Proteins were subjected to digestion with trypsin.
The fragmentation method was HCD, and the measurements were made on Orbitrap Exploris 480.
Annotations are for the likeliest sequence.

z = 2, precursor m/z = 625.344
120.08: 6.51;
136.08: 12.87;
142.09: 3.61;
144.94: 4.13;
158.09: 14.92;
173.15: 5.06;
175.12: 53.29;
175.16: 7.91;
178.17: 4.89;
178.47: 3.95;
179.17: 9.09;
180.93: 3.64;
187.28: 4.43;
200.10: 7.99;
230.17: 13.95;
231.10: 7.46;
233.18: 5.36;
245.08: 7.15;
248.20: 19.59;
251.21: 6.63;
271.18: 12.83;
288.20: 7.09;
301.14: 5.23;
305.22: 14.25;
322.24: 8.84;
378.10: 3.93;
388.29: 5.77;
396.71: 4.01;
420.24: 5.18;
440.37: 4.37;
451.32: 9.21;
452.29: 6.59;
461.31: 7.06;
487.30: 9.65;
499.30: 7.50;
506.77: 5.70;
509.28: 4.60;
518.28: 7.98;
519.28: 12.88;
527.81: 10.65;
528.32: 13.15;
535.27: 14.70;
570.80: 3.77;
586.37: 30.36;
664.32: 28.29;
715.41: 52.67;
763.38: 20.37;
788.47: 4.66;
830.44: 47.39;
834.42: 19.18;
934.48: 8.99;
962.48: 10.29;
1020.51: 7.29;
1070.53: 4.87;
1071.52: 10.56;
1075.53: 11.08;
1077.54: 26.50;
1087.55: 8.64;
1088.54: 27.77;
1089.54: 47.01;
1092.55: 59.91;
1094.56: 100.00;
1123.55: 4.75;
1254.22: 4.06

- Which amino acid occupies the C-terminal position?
  Arginine, written R.

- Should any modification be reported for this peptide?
  Yes, it bears a TMTpro tag on the N-terminus.

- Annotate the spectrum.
    175.12 y1+
  715.41 y6+
  830.44 y7+
  586.37 y5+
  664.32 b3+
  763.38 b4+
  834.42 b5+
  158.09 y1-NH3+
  535.27 b2+
  305.22 cleaved tag
  271.18 y2-NH3+
  962.48 b6+
  487.30 y4+
  934.48 a6+
  288.20 y2+
  420.24 b1+

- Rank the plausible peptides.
  [+304.2071]-DDEVAQLR
Probability correct: 99%

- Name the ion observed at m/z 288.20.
  mz=288.20; ion=y2+; description=the last 2 residues (LR), charge 1+

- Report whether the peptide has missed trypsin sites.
  The peptide contains none.